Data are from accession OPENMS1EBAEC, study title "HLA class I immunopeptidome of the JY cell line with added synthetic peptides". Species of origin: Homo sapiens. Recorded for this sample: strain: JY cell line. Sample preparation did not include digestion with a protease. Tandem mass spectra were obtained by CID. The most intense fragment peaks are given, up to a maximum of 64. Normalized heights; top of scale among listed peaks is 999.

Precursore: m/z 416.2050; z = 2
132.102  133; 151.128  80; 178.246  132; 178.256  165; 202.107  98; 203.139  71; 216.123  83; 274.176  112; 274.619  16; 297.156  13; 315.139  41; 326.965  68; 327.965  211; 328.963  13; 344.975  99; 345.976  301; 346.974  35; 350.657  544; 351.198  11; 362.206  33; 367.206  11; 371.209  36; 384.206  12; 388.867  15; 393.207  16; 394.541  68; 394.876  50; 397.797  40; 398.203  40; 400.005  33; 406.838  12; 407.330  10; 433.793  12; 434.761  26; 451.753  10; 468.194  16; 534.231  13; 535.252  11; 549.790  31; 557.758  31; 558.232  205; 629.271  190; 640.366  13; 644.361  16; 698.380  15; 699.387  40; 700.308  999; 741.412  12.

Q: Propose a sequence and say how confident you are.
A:
* APQGGM(ox)AAL	0.90
* TSHTMAAI	0.10
More than one peptide fits the precursor and some of the fragments.

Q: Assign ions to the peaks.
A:
m/z 132.10: y1
m/z 203.14: y2
m/z 274.18: y3
m/z 297.16: b3
m/z 384.21: prec-64^2
m/z 535.25: y6
m/z 558.23: b6
m/z 629.27: b7
m/z 700.31: b8